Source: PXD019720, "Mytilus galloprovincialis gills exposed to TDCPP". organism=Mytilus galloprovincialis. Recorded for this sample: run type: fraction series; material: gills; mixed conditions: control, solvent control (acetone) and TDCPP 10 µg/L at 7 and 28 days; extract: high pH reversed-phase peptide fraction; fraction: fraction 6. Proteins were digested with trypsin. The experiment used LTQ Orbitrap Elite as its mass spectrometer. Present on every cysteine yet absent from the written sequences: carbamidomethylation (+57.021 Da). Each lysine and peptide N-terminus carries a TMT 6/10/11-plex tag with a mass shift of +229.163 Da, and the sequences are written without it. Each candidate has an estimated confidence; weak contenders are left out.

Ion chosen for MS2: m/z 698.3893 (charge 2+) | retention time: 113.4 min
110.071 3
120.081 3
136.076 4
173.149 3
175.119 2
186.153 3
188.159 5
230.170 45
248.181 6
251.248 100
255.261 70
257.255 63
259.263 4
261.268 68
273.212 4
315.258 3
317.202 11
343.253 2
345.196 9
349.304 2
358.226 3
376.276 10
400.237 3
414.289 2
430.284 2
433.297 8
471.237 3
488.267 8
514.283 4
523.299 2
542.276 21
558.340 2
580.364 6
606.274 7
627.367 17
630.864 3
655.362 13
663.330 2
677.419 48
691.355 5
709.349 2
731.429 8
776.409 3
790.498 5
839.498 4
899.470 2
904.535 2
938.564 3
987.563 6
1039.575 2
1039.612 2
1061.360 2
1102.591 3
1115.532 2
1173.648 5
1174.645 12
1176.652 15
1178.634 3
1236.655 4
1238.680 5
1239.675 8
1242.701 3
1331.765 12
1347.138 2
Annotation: 376.28 [y1], 433.30 [y2], 580.36 [y3], 677.42 [y4], 790.50 [y5], 904.54 [y6], 345.20 [b1], 606.27 [b3], 542.28 [b3-CH4SO], 655.36 [b4-CH4SO], 317.20 [a1], 120.08 [Imm-F], 230.17 [tag ion]
Top hit: DM[Oxidation]NLPFGK
Estimated confidence: secure
Formula: C57[13C]8H104N12[15N]2O17S
Theoretical neutral mass: 1394.7634 Da
Precursor mass error: +0.5 ppm
Cleavages seen: 7 of 7
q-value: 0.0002
Source protein: Uncharacterized protein (MGAL_10B005637, A0A8B6FYG0)
Measured neutral mass: 1394.764 Da
Order taken from the database: none